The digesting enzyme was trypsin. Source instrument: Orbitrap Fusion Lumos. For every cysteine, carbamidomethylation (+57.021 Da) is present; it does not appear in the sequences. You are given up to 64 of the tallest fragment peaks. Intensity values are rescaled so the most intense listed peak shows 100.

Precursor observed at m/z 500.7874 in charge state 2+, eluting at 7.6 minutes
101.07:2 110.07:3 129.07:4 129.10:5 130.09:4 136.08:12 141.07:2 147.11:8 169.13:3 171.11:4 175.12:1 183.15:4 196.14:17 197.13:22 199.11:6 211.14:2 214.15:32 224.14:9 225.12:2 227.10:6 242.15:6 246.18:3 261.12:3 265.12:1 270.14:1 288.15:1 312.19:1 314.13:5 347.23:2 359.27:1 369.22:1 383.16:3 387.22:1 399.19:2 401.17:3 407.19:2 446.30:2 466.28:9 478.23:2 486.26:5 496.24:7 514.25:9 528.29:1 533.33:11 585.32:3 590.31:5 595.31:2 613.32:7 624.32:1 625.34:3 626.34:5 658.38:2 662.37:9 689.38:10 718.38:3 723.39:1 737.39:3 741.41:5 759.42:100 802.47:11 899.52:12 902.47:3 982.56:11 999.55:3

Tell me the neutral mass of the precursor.
The expression (m/z − 1.00728) × 2 evaluates to 999.560 Da.

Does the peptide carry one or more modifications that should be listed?
No, there is none to report.

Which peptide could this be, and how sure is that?
QLPESSLVK (confident, 99%)

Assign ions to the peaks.
101.07 = a1; 129.10 = y1-H2O; 130.09 = y1-NH3; 147.11 = y1; 183.15 = int LP-CO; 199.11 = int PE-CO; 211.14 = int LP; 214.15 = a2; 224.14 = b2-H2O; 225.12 = b2-NH3; 227.10 = int PE; 242.15 = b2; 246.18 = y2; 270.14 = int SSL-H2O; 288.15 = int SSL; 314.13 = int PES; 359.27 = y3; 387.22 = int SSLV; 401.17 = int PESS; 446.30 = y4; 514.25 = int PESSL; 533.33 = y5; 613.32 = int PESSLV; 662.37 = y6; 737.39 = b7-H2O; 741.41 = y7-H2O; 759.42 = y7

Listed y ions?
y1, y2, y3, y4, y5, y6 and y7.